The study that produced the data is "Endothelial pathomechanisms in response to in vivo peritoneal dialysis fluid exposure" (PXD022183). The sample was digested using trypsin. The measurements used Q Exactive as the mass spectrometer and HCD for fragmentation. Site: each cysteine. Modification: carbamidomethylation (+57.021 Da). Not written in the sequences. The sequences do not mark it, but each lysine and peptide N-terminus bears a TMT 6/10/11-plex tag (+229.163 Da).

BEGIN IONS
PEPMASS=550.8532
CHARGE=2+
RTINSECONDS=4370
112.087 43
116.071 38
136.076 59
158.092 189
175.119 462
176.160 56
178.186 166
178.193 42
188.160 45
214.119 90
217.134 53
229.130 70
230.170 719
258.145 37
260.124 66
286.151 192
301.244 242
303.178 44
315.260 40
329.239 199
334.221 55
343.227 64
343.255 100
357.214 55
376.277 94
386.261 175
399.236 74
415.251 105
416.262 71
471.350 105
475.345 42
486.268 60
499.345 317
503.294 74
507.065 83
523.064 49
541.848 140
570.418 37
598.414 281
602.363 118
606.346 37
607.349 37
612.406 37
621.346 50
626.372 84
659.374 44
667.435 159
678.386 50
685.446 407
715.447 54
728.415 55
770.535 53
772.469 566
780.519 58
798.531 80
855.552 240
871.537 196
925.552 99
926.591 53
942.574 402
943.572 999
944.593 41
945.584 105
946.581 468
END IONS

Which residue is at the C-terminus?
Residue: arginine (R).

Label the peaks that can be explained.
175.119 y1 +R, 303.178 y3 +GA, 416.262 y4 +L, 503.294 y5 +S, 602.363 y6 +V, 715.447 y7 +I, 772.469 y8 +G, 329.239 b1 +V, 386.261 b2 +G, 499.345 b3 +I, 598.414 b4 +V, 685.446 b5 +S, 798.531 b6 +L, 855.552 b7 +G, 926.591 b8 +A, 158.092 y1-NH3, 229.130 y2-NH3, 286.151 y3-NH3, 399.236 y4-NH3, 486.268 y5-NH3, 667.435 b5-H2O, 780.519 b6-H2O, 301.244 a1, 471.350 a3, 570.418 a4, 770.535 a6, 541.848 parent-H2O++, 258.145 internal-SLG, 357.214 internal-GIVS, 112.087 immonium R-NH3, 230.170 cleaved tag

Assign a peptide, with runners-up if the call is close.
VGIVSLGAR
Estimated confidence: 99%
Close rivals: n/a

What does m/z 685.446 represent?
m/z 685.446 is due to b5, that is, the first 5 residues (VGIVS), charge 1+.